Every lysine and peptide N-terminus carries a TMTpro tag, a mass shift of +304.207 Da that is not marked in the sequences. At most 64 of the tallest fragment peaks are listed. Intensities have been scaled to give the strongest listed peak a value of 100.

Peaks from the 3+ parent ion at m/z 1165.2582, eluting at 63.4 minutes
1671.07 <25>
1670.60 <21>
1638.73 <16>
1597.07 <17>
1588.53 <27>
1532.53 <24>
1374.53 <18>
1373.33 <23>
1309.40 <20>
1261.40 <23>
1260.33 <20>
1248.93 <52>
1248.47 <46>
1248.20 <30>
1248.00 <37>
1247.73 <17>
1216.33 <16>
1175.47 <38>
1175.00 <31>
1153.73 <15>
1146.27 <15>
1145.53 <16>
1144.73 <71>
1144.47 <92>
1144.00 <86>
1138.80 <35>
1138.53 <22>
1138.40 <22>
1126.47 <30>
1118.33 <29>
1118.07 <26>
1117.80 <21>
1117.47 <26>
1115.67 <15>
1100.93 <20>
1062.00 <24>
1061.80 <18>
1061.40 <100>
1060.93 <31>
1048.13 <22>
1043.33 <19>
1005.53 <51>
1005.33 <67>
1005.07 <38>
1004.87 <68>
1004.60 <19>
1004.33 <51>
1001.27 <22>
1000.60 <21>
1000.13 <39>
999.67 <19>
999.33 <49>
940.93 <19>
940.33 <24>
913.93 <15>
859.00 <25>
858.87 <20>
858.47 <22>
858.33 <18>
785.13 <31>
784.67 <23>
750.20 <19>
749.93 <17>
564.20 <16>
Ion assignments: {"y10": 1260.33, "y20(2+)": 1248.93, "b8(2+)": 785.13, "b9(2+) +F": 858.47, "b10(2+) +Y": 940.33, "b11(2+) +E": 1004.87, "b12(2+) +I": 1061.40, "b13(2+) +L": 1117.47, "b14(2+) +N": 1175.00, "b15(2+) +M(ox)": 1248.00, "y8 or y16(2+)": 999.33}
ID: FNKEQQNAFYEILNM(ox)PNLNEEQR
Estimated probability: 0.80
Other candidates: anything else (0.20)
Observed mass: 3492.753 Da

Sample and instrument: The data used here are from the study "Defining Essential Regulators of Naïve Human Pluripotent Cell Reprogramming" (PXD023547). Sample from Homo sapiens. Dual cross-linking (DSG, formaldehyde), feeder depletion, nuclear chromatin sonication, anti-PCGF3+5 immunoprecipitation, on-bead trypsin digestion, TMT 16-plex labelling (qPLEX-RIME), Orbitrap Fusion Lumos LC-MS/MS; processed in Proteome Discoverer. The enzyme used for digestion was trypsin. Spectra were recorded on Orbitrap Fusion Lumos using CID fragmentation. Fragment masses are of low resolution, good to about 0.5 m/z.